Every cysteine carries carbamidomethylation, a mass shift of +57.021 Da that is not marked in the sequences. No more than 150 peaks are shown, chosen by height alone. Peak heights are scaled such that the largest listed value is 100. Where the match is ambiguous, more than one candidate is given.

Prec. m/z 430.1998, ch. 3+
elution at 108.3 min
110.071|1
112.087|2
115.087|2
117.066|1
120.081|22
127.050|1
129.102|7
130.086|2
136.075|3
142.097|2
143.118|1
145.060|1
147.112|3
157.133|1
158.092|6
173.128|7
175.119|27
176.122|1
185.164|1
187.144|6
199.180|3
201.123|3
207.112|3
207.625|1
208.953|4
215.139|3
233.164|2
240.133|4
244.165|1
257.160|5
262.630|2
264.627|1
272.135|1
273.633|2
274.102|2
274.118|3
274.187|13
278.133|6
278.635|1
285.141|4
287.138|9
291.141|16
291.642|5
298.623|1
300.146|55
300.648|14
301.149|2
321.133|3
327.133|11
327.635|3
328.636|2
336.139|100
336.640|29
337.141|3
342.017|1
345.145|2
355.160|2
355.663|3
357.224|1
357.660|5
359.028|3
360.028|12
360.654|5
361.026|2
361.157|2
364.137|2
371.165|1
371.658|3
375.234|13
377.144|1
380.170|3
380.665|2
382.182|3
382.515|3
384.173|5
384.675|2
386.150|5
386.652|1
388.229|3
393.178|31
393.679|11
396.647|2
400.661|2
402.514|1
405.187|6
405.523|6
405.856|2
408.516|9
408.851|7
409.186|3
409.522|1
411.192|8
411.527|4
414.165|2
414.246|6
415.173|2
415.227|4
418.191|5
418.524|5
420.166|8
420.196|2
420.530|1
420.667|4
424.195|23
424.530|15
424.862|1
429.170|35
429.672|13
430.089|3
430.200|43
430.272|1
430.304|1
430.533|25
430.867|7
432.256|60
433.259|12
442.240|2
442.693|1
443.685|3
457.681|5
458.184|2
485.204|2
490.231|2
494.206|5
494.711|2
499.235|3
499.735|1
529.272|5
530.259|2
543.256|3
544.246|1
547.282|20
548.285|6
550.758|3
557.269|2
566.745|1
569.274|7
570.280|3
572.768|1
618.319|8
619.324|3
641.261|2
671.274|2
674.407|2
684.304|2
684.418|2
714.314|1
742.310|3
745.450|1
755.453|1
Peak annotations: 175.119 is y1 +R, 274.187 is y2 +V, 375.234 is y3 +T, 432.256 is y4 +G, 547.282 is y5 +D, 618.319 is y6 +A, 386.150 is y7^2 +D(ca), 442.693 is y8^2 +I, 499.235 is y9^2 +L, 572.768 is y10^2 +F, 382.182 is y10^3, 411.192 is y11^3 +S, 145.060 is b2 +GS, 671.274 is b6, 742.310 is b7 +A, 158.092 is y1-NH3, 257.160 is y2-NH3, 357.224 is y3-H2O, 414.246 is y4-H2O, 415.227 is y4-NH3, 207.625 is y4-H2O^2, 529.272 is y5-H2O, 530.259 is y5-NH3, 377.144 is y7-H2O^2, 490.231 is y9-H2O^2, 127.050 is b2-H2O, 274.118 is b3-H2O, 117.066 is a2, 714.314 is a7, 424.195 is precursor-H2O^3, 430.200 is precursor^3, 274.102 is DGT internal, 112.087 is Imm-R-NH3, 120.081 is Imm-F, 176.122 is y1 M+1, 382.515 is y10^3 M+1, 386.652 is y7^2 M+1, 411.527 is y11^3 M+1, 424.530 is precursor-H2O^3 M+1, 424.862 is precursor-H2O^3 M+2, 430.533 is precursor^3 M+1, 430.867 is precursor^3 M+2, 433.259 is y4 M+1, 499.735 is y9^2 M+1, 548.285 is y5 M+1, 619.324 is y6 M+1
Best candidate: GSFLIDADGTVR plus a calcium ion in place of two protons (+37.947 Da), site not determined
Assignment confidence: high

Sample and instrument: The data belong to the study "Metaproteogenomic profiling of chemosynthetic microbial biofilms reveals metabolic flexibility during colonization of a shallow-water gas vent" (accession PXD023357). Conditions of this sample: organism: microbial mat metagenome (Epsilon- and Gammaproteobacteria); material: filamentous microbial biofilm; setting: shallow-water marine gas vent, about 3 m depth; extract: total protein, Laemmli buffer and urea, in-gel trypsin digest; method: label-free nanoLC-MS/MS, C18, Q Exactive HF, data-dependent acquisition. The digest was prepared with trypsin.